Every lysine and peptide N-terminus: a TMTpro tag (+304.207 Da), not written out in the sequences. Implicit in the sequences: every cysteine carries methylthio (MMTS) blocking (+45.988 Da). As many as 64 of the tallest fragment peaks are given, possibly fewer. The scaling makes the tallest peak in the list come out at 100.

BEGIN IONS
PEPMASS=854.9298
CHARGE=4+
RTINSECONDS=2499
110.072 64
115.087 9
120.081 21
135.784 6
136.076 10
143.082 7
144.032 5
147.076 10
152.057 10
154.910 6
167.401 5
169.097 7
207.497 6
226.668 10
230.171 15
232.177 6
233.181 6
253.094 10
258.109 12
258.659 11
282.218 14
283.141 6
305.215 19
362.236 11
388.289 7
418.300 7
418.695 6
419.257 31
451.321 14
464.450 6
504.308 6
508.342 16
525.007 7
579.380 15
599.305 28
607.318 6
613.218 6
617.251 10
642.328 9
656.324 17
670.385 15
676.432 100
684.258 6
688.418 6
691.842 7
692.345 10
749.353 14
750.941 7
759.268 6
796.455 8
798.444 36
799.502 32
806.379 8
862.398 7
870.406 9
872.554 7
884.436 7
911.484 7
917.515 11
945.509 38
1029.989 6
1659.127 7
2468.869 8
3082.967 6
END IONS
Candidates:
1. GGPPGQFHDNAN[Deamidated]GGQNGTVQEIM[Oxidation]IPAGK (98%)
Precursor mass error: -5.1 ppm; Explained intensity: 62%; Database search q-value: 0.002; From protein: Far upstream element-binding protein 2 (KHSRP, Q92945); Protein's organism: Homo sapiens; Order not fixed by the main ion series: P3-G5, H8-D9, N16-I24
Matched peaks:
676.43	y4
110.07	H immonium
945.51	b7
798.44	b6
419.26	b2
599.31	b9^2
120.08	F immonium
305.22	whole tag
656.32	b10^2
508.34	y2
670.39	b5
579.38	y3
749.35	b12^2
451.32	y1
258.11	internal QE
362.24	b1
917.52	a7
253.09	internal HD
692.35	b11^2 M+1
870.41	b15^2
806.38	b14^2
872.55	y6-CH4SO
169.10	internal PA
691.84	b11^2
283.14	internal PGQ

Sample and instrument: Sample origin: Homo sapiens. The peptides come from proteins digested with trypsin. The peptide ions were fragmented by HCD; the mass spectrometer was Orbitrap Exploris 480.